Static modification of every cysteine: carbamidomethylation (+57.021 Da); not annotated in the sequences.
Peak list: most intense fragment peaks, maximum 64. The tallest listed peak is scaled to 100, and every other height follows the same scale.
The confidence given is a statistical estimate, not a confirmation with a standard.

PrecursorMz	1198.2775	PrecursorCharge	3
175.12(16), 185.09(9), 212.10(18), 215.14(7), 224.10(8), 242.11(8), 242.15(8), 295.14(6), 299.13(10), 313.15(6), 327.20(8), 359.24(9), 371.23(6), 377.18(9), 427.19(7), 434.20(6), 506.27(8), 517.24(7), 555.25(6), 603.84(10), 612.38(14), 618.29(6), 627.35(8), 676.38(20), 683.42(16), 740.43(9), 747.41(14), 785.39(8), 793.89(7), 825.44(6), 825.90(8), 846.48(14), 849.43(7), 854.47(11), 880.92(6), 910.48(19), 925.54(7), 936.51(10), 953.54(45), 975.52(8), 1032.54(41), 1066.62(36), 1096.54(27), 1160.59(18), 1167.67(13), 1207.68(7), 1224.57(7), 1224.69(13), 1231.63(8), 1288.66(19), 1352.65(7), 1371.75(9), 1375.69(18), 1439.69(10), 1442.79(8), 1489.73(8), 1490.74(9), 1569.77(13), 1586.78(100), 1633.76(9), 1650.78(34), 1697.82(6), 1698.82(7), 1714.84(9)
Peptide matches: {"KLEQQLNVITGFAGTTLQPNSGAQGEYAGLM[Oxidation]AIR": 0.99}
Mods: oxidation on M31; Explained intensity: 86%; Bond coverage: 20 of 33; From protein: Glycine dehydrogenase (decarboxylating) (gcvP, A5FMT0); Location: 543-576; Organism: Flavobacterium johnsoniae; Order taken from the database: K1-E3, G14-Q18, P19-N20, G22-Q24, G25-E26, G29-L30, A32-I33
Peak assignments:
175.12	y1+
359.24	y3+
506.27	y4+
676.38	y6+
747.41	y7+
910.48	y8+
1096.54	y10+
1352.65	y13+
1439.69	y14+
1650.78	y16+
825.90	y16++
371.23	b3+
627.35	b5+
740.43	b6+
854.47	b7+
953.54	b8+
1066.62	b9+
1167.67	b10+
1224.69	b11+
1371.75	b12+
1442.79	b13+
612.38	y6-CH4SO+
683.42	y7-CH4SO+
846.48	y8-CH4SO+
975.52	y9-CH4SO+
1032.54	y10-CH4SO+
1160.59	y11-CH4SO+
1231.63	y12-CH4SO+
1288.66	y13-CH4SO+
1375.69	y14-CH4SO+
1489.73	y15-CH4SO+
1586.78	y16-CH4SO+
1633.76	y16-NH3+
793.89	y16-CH4SO++
1714.84	y17-CH4SO+
880.92	y17-H2O++
936.51	b8-NH3+
603.84	b11-H2O++
925.54	a8+
212.10	int. PN
215.14	int. IT
242.15	int. QL
299.13	int. PNS
327.20	int. LNV
377.18	int. TGFA
427.19	int. QPNS
555.25	int. PNSGAQ
1490.74	y15-CH4SO+ M+1

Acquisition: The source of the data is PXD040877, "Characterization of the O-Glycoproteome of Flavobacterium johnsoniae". The sample originates from Flavobacterium johnsoniae UW101. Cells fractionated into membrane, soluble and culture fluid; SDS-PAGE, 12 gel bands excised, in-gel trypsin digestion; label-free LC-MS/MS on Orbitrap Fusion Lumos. Recorded for this sample: strain: UW101; material: soluble fraction; extract: SDS-PAGE gel bands, trypsin digest. Peptides were produced with trypsin as the protease. For these measurements the instrument was Orbitrap Fusion Lumos.